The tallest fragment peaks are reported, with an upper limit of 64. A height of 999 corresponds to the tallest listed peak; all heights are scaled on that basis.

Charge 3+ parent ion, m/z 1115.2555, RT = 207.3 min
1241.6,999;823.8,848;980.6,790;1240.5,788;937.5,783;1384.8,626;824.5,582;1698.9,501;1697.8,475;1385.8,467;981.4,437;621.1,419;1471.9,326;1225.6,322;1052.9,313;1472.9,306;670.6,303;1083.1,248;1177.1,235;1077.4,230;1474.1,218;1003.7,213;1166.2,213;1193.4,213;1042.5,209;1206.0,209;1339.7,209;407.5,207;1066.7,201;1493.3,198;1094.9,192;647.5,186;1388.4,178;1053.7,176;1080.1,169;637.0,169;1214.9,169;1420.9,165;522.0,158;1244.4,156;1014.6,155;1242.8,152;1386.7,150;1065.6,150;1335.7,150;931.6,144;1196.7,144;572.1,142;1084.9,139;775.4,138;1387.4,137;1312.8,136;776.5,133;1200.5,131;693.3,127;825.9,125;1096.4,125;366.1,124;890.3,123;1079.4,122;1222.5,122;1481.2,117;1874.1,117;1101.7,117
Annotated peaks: 647.5 y_4 | 1042.5 y_7 +PMS(+79.97) | 522.0 y_7++ | 1240.5 y_9 +PT | 621.1 y_9++ | 1339.7 y_10 +V | 670.6 y_10++ | 823.8 y_13++ +PPL | 980.6 y_16++ +SPE | 1065.6 y_18++ +GI | 1493.3 y_26++ | 1014.6 b_7 | 1384.8 b_11 | 1471.9 b_12 +S | 1697.8 b_14 +PE | 1052.9 b_18++ | 1200.5 b_21++ +PTP | 1222.5 y_9-H2O | 1241.6 y_10-H3PO4 | 931.6 y_16-H3PO4++ | 1196.7 b_9-H2O | 775.4 y_12++ or y_13-H3PO4++ | 1385.8 b_11 13C | 1472.9 b_12 13C | 1698.9 b_14 13C
Candidate peptides:
  (+229.16)-ETEALLQSIGISPEPPLVPTPMS(+79.97)PSSK(+229.16) (prob. 95%)
Formula: C140[13C]8H246N31[15N]2O49PS
Monoisotopic mass: 3342.7440 Da
Bond coverage: 11 of 26
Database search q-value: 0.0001
Precursor neutral mass: 3342.745 Da

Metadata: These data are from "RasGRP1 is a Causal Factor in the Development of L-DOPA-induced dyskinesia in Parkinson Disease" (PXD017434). Source organism: Mus musculus. The study asks how striatal RasGRP1 contributes to L-DOPA-induced dyskinesia in a 6-hydroxydopamine lesioned mouse model of Parkinson disease. Striatum from wild type and RasGRP1 knockout mice treated with L-DOPA was analysed by TMT-labelled phosphoproteomics, with both genotypes multiplexed in each plex. Experimental condition: material: striatum; treatment: L-DOPA; extract: phosphopeptide enrichment (Fe-NTA). The proteins were cleaved with trypsin. Acquisition: CID on Orbitrap Fusion. Fragment masses are of low resolution, good to about 0.5 m/z.